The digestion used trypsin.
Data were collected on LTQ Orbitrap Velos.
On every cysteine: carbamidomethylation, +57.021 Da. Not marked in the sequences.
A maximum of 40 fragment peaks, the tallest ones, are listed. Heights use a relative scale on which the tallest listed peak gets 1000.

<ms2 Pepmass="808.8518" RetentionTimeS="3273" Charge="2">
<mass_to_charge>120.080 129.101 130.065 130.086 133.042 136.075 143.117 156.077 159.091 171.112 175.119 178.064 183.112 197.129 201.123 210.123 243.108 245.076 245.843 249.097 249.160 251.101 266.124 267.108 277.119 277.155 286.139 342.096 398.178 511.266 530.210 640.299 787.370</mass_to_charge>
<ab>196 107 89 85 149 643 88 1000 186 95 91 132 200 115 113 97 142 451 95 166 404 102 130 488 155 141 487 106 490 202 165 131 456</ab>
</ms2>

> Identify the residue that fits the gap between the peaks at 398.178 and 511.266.
It works out to 113.088, which fits leucine or isoleucine (L/I) (residue mass 113.084).

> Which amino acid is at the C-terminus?
It is histidine (H).

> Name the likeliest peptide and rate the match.
1. LGDEDNWFEINQH (firm)

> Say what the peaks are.
y1 156.077, y3 398.178, y4 511.266, y5 640.299, y6 787.370, b2 171.112, b3 286.139, b5 530.210, y2-H2O 266.124, y2-NH3 267.108, a2 143.117, internal NQ 243.108, internal DE 245.076, internal FE 277.119, F immonium 120.080, W immonium 159.091

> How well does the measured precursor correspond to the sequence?
Theory gives m/z 808.8524; the error is then -0.8 ppm.